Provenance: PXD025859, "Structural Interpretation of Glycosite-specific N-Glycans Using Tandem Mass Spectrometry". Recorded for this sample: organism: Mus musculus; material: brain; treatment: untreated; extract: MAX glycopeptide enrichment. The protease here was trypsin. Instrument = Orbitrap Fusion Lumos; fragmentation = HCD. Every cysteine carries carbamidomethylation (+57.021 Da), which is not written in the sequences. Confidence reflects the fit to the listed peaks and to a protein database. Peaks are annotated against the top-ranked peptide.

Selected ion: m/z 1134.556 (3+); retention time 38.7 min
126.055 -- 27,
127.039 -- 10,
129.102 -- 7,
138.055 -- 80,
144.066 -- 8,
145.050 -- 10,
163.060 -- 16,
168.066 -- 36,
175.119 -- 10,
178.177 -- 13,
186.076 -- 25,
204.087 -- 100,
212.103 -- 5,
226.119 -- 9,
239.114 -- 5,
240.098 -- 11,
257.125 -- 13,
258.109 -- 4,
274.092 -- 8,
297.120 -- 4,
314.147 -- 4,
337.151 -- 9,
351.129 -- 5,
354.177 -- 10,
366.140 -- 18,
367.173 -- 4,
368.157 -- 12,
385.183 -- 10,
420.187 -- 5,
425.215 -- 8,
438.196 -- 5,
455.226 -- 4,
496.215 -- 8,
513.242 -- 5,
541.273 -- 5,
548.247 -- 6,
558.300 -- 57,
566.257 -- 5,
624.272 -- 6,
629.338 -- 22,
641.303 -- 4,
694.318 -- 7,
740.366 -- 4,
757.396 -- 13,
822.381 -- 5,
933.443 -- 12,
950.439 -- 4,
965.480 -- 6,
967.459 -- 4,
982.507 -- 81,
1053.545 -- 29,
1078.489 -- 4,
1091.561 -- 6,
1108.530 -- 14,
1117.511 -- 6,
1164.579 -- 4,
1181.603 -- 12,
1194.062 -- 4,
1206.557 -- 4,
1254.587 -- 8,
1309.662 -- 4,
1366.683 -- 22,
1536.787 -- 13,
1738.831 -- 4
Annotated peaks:
175.119 y1 +R
558.300 y5
629.338 y6 +A
757.396 y7 +Q
982.507 y9 +PQ
1053.545 y10 +A
1181.603 y11 +Q
1309.662 y12 +Q
1366.683 y13 +G
1536.787 y15 +GL
226.119 b2 +QP
354.177 b3 +Q
455.226 b4 +T
967.459 b8
541.273 y5-17
740.366 y7-17
965.480 y9-17
1164.579 y11-17
337.151 b3-17
438.196 b4-17
566.257 b5-17
694.318 b6-17
822.381 b7-17
950.439 b8-17
1078.489 b9-17
1206.557 b10-17
257.125 int. QQ
258.109 int. QQ(+0.98)
314.147 int. QQG
385.183 int. QQQ
425.215 int. QQAP
513.242 int. QQQQ
Putative peptide: QPQTQQQQQQQQ(+0.98)QQQGLGQQAPQQAPSQAR with an M+1 precursor
Match confidence: low, 45%
Other contenders: QPQTQQQQQQQQQQ(+0.98)QGLGQQAPQQAPSQAR with an M+1 precursor (low, 40%); something else (very low, 15%)
Taxon: Mus musculus; Measured neutral mass: 3400.646 Da (M+1 peak)